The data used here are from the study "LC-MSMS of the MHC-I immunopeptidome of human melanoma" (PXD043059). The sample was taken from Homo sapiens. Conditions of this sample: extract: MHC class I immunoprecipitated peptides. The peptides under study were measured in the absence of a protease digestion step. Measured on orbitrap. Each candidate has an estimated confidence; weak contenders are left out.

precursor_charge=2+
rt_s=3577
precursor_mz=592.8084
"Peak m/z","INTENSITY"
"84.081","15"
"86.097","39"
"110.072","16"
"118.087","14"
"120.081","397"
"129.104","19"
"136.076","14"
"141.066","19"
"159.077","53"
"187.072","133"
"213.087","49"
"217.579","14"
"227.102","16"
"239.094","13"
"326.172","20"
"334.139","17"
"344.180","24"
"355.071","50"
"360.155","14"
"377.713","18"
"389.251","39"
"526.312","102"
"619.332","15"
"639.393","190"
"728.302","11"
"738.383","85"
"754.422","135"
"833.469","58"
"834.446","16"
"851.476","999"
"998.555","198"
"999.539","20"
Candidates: {"GEFPDLHRTI": "high, 99%"}
Formula: C53H81N15O16
Monoisotopic mass: 1183.5986 Da
Intensity explained: 89%
Backbone bonds with an ion: 6 of 9
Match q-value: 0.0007
Order not shown by the fragments: G1-E2, R8-I10
Fragment annotation:
86.097: immonium L/I
110.072: immonium H
120.081: immonium F
159.077: a_2
187.072: b_2
213.087: int. PD
326.172: int. PDL
334.139: b_3
360.155: int. FPD
377.713: y_6 2+
389.251: y_3
526.312: y_4
619.332: int. PDLHR
639.393: y_5
754.422: y_6
833.469: y_7-H2O
834.446: y_7-NH3
851.476: y_7
998.555: y_8